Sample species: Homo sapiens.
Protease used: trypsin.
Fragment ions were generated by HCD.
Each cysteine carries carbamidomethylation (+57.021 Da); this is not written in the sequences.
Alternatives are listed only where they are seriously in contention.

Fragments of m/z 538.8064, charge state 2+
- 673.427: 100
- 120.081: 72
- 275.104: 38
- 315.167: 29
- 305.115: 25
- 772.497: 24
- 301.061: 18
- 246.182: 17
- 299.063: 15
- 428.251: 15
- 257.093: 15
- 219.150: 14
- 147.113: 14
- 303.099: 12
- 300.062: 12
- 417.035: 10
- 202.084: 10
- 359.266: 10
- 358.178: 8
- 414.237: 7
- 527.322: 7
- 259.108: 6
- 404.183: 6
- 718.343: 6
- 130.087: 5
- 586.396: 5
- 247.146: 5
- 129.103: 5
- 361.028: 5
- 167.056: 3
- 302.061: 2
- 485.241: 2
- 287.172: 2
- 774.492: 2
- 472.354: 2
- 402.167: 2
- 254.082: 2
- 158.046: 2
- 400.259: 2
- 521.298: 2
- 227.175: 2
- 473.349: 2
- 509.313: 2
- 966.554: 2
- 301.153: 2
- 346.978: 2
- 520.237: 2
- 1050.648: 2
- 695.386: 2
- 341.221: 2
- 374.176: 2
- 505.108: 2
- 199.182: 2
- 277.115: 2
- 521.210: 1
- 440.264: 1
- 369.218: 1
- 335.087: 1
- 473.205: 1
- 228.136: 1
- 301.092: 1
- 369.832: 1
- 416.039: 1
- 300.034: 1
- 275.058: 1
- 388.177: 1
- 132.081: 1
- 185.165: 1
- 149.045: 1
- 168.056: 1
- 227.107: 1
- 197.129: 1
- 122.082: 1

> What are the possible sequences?
[Acetyl]-DFVSNLIVK - 99%

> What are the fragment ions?
y1 (147.11), y2 (246.18), y3 (359.27), y4 (472.35), y5 (586.40), y6 (673.43), y7 (772.50), b1 (158.05), b2 (305.12), b3 (404.18), b6 (718.34), y1-H2O (129.10), y1-NH3 (130.09), b4-H2O (473.21), int LI-CO (199.18), int SN (202.08), int FV-CO (219.15), int LI (227.18), int NL (228.14), int FV (247.15), int VSN (301.15), int SNL (315.17), int NLI (341.22), int VSNL (414.24), int SNLI (428.25), F immonium (120.08)

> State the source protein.
Myosin light chain kinase 2, skeletal/cardiac muscle (MYLK2, Q9H1R3), residues 515 to 523.

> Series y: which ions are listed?
y1, y2, y3, y4, y5, y6 and y7.